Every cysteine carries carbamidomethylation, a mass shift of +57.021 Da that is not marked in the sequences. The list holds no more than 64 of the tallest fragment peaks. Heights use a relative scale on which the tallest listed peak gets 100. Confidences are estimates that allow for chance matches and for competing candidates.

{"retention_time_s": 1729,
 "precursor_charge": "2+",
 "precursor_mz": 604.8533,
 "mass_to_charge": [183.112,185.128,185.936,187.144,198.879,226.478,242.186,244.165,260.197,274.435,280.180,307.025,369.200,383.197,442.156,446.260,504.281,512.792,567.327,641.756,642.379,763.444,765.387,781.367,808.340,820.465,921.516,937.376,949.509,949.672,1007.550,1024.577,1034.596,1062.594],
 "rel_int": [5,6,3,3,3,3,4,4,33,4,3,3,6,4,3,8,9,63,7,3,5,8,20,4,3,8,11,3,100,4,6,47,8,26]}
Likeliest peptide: AIPREPVGEIK (0.99)
PTMs: none; Calculated monoisotopic mass: 1207.6925 Da; Error: -0.4 ppm; Matched intensity: 81%; Bond coverage: 6 of 10; Source protein: NADH-ubiquinone oxidoreductase 30.4 kDa subunit-like protein (CTHT_0043400, G0S8U1); Location: 56-66; Protein's organism: Chaetomium thermophilum; Precursor neutral mass: 1207.692 Da; Order not shown by the fragments: A1-I2, P3-E5, P6-V7
Labelled peaks: 949.509 is b9; 512.792 is y9²⁺; 1024.577 is y9; 260.197 is y2; 1062.594 is b10; 921.516 is a9; 504.281 is y9-NH3²⁺; 820.465 is b8; 1034.596 is a10; 446.260 is y4; 763.444 is b7; 567.327 is b5; 1007.550 is y9-NH3; 185.128 is b2; 642.379 is y6; 242.186 is y2-H2O

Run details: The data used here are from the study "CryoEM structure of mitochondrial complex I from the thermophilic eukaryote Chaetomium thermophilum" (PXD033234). The analysed material came from Thermochaetoides thermophila. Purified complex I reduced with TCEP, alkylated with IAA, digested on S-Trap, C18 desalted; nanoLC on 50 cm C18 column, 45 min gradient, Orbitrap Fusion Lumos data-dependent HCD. Protease used: trypsin. Data were collected with HCD fragmentation on Orbitrap Fusion Lumos.